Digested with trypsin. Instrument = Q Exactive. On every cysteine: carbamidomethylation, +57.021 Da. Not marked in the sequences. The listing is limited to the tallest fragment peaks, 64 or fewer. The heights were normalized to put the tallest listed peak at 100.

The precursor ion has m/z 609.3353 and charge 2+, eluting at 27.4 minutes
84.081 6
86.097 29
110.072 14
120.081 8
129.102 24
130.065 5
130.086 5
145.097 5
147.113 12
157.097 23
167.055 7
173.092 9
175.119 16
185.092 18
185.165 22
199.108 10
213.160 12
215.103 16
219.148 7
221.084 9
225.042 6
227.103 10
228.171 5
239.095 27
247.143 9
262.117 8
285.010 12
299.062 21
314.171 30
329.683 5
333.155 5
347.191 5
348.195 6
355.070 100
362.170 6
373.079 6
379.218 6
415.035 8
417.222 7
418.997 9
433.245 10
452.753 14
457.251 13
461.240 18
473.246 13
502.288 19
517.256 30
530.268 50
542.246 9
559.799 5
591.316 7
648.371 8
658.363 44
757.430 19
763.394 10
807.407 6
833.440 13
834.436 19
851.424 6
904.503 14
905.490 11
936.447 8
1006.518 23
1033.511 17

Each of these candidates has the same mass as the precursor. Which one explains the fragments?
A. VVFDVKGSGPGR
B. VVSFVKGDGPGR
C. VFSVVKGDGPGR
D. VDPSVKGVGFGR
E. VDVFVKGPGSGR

(E)
Matching b and y ions: 9 for A, 3 for B, 4 for C, 4 for D and 14 for E.

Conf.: 0.99
Peak assignments: 84.081 -> immonium K-17, 120.081 -> immonium F, 175.119 -> y1, 215.103 -> b2, 314.171 -> b3, 329.683 -> y7^2, 362.170 -> internal DVF, 379.218 -> y8^2, 433.245 -> a4, 452.753 -> y9^2, 461.240 -> b4, 473.246 -> y5, 502.288 -> y10^2, 530.268 -> y6, 559.799 -> y11^2, 658.363 -> y7, 757.430 -> y8, 904.503 -> y9
Likely interfering peptide: LVTAADTATVTR, 2+, precursor 609.84. Ions: 213.160 -> b2, 648.371 -> y6, 763.394 -> y7, 834.436 -> y8, 1006.518 -> y10